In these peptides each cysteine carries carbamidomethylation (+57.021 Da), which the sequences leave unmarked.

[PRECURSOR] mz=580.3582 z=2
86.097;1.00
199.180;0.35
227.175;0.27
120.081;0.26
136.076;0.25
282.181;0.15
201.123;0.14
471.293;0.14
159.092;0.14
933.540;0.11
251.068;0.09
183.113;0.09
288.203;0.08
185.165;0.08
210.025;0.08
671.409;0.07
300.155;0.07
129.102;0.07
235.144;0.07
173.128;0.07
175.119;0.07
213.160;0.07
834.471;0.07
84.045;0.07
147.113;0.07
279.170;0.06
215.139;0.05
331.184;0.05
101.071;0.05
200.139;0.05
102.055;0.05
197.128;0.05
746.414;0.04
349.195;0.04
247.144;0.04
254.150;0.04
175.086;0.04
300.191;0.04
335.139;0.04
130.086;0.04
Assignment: LIVYSLPNLK
Est. probability: 99%
Chemical formula: C56H94N12O14
Precursor mass error: +0.5 ppm
Intensity explained: 63%
Bond coverage: 5 of 9
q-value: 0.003
Protein match: Lethal giant larvae (PLOB_00004736, A0ABN8NB81)
Residues: 865-874
Protein's organism: Porites lobata
Specificity: one end was not made by the enzyme
Explained peaks: 147.113 is y1; 471.293 is y4; 671.409 is y6; 834.471 is y7; 933.540 is y8; 227.175 is b2; 129.102 is y1-H2O; 130.086 is y1-NH3; 199.180 is a2; 173.128 is internal SL-CO; 183.113 is internal SL-H2O; 185.165 is internal IV-CO; 201.123 is internal SL; 213.160 is internal IV; 86.097 is imm(L/I); 136.076 is imm(Y)

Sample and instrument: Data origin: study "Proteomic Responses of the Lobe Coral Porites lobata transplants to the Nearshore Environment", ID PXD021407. The sample analysed here came from Porites lobata. Reciprocal transplant experiment with lobe coral colonies from a polluted nearshore site and a less polluted offshore site, testing whether the populations are locally adapted. Fragments of three colonies per population were back- or cross-transplanted for 30 days (4 origin-by-site treatments) and the coral host proteome was compared. Conditions of this sample: material: coral fragment; extract: host S9 post-mitochondrial protein fraction, tryptic digest. Cleaved with trypsin. Recorded with HCD fragmentation (instrument: Q Exactive).